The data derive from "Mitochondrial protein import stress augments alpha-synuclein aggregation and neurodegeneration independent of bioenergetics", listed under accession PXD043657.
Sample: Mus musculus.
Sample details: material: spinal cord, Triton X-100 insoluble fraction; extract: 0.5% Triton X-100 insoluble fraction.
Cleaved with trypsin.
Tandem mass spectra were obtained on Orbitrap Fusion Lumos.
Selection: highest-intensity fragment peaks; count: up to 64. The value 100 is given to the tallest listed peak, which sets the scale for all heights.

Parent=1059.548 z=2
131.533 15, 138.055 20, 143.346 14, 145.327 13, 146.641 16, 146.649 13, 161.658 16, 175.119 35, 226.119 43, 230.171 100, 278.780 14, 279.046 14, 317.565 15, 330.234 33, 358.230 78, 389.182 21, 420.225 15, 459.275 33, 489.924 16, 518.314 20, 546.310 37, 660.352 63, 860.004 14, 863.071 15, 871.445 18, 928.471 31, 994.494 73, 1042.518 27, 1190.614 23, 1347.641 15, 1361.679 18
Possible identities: {"[+229.1629]-QTSNPNGPVPQYQTTTR": "very high"}
Elemental formula: C87[13C]4H145N26[15N]O31; Theoretical neutral mass: 2117.0704 Da; Protein match: Plakophilin-4 (Pkp4, Q68FH0); Protein positions: 294-310; Residues whose order the peaks leave open: P8-V9, P10-T16
What each peak is:
131.533 15 none, 138.055 20 none, 143.346 14 none, 145.327 13 none, 146.641 16 none, 146.649 13 none, 161.658 16 none, 175.119 35 y1, 226.119 43 internal PQ, 230.171 100 intact tag, 278.780 14 none, 279.046 14 none, 317.565 15 none, 330.234 33 a1, 358.230 78 b1, 389.182 21 internal PQY, 420.225 15 none, 459.275 33 b2, 489.924 16 none, 518.314 20 a3, 546.310 37 b3, 660.352 63 b4, 860.004 14 none, 863.071 15 none, 871.445 18 b6, 928.471 31 b7, 994.494 73 y8, 1042.518 27 none, 1190.614 23 y10, 1347.641 15 none, 1361.679 18 y12